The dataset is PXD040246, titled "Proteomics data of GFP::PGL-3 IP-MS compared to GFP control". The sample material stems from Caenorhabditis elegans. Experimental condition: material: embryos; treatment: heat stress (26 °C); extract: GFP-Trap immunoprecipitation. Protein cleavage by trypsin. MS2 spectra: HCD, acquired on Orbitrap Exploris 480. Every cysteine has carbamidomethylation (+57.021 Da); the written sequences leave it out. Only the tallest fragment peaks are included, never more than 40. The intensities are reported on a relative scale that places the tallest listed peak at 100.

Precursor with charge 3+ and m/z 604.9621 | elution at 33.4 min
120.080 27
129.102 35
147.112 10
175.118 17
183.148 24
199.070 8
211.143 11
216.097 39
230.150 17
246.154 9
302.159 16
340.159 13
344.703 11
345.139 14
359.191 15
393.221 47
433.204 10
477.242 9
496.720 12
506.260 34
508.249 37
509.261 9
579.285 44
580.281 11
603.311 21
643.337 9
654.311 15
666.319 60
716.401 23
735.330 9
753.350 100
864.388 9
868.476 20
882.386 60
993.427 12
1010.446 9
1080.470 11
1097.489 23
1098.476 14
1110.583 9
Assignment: TKEFPISQESSADAFR
Est. probability: 99%
Modified residues: none
Precursor mass error: -2.5 ppm
Intensity explained: 79%
Protein: Large ribosomal subunit protein mL44 (mrpl-44, P34384)
Organism: Caenorhabditis elegans
Residues the ladder does not order: T1-K2, A14-F15
Fragment annotation: Imm-F at 120.080, y1 at 175.118, int. PI-CO at 183.148, int. PI at 211.143, int. SQ at 216.097, b2 at 230.150, b5++ at 302.159, int. SQE at 345.139, b3 at 359.191, y3 at 393.221, y9-H2O++ at 496.720, b4 at 506.260, y4 at 508.249, y5 at 579.285, b5 at 603.311, y12++ at 654.311, y6 at 666.319, b6 at 716.401, y7-H2O at 735.330, y7 at 753.350, y8-H2O at 864.388, y8 at 882.386, y9-NH3 at 993.427, y9 at 1010.446, y10 at 1097.489